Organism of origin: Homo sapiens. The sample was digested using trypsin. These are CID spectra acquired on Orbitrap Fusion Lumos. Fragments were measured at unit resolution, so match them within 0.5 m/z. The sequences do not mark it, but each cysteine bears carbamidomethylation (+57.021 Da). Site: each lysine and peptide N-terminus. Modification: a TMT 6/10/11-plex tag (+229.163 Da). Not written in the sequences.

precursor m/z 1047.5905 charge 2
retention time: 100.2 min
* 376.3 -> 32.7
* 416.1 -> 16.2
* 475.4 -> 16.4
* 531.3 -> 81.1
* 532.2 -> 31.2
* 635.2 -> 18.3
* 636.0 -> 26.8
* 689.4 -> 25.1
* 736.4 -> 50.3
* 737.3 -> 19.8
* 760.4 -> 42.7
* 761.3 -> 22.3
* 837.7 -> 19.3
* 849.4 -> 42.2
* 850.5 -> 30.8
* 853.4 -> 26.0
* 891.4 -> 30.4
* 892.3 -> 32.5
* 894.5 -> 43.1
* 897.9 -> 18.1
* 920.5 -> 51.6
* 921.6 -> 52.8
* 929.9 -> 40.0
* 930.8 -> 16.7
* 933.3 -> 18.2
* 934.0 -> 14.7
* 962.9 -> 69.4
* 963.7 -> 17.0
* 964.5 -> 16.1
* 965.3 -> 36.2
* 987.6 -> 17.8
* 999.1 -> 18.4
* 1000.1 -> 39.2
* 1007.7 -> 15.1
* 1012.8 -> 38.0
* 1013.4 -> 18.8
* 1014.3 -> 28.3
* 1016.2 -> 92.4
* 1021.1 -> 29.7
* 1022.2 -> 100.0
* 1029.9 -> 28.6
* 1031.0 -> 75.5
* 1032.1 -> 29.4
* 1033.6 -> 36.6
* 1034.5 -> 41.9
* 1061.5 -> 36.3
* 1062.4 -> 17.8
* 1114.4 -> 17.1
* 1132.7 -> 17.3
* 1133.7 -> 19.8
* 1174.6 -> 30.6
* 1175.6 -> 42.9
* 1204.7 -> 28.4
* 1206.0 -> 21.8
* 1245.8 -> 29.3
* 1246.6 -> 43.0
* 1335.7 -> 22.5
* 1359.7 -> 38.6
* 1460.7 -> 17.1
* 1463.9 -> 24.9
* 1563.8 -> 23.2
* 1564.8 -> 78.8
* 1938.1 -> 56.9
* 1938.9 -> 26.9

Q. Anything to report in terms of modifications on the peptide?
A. No, none.

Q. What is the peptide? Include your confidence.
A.
* SVDTGAMAVLALTCVK - 99%

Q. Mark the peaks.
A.
y1	376.3
y2	475.4
y4	736.4
y5	849.4
y6	920.5
y7	1033.6
y8	1132.7
y13	1563.8
b3	531.3
b5	689.4
b6	760.4
b7	891.4
b9	1061.5
b10	1174.6
b3 iso1	532.2
y4 iso1	737.3
b6 iso1	761.3
b9 iso1	1062.4

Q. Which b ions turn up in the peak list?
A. b3, b5, b6, b7, b9 and b10.